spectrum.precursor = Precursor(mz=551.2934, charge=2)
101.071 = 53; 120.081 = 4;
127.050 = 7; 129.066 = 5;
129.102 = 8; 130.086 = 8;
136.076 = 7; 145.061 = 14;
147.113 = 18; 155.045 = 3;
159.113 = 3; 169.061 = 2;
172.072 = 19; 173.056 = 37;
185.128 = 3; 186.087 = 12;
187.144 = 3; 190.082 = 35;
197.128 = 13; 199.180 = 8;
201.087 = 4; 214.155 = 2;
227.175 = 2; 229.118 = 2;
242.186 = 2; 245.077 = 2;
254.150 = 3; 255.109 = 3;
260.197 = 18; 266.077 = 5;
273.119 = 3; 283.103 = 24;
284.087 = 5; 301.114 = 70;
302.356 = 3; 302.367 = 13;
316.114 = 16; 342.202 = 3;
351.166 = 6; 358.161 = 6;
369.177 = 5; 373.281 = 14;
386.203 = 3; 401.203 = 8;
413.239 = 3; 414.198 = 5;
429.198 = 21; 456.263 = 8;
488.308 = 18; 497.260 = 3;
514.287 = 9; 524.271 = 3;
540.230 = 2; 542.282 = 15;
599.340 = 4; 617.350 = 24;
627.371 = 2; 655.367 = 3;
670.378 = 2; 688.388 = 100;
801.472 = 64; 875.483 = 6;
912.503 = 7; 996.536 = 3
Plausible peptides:
- DGQIAEDLLK (very strong, 99%)
Molecular formula: C47H80N12O18
Theoretical neutral mass: 1100.5714 Da
Precursor error: +0.8 ppm
Intensity explained: 77%
Cleavages seen: 8 of 9
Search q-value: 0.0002
Order not shown by the fragments: D1-G2
Ions assigned:
ion	m/z
Q immonium	101.071
y1-H2O	129.102
y1-NH3	130.086
a2	145.061
y1	147.113
b2-H2O	155.045
b2	173.056
internal IA	185.128
internal GQ	186.087
internal LL-CO	199.180
internal AE	201.087
internal LL	227.175
internal DL	229.118
y2-H2O	242.186
internal ED	245.077
y2	260.197
a3	273.119
b3-H2O	283.103
b3-NH3	284.087
b3	301.114
internal AED	316.114
internal DLL	342.202
internal EDL	358.161
y3	373.281
a4	386.203
b4	414.198
internal IAED	429.198
y8-H2O^2	456.263
y4	488.308
p-H2O^2	542.282
y5-H2O	599.340
y5	617.350
y6-H2O	670.378
y6	688.388
y7	801.472
y8-NH3	912.503

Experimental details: Source organism: Legionella pneumophila. Digestion of the proteins employed trypsin. Fragmentation: HCD; instrument: Q Exactive.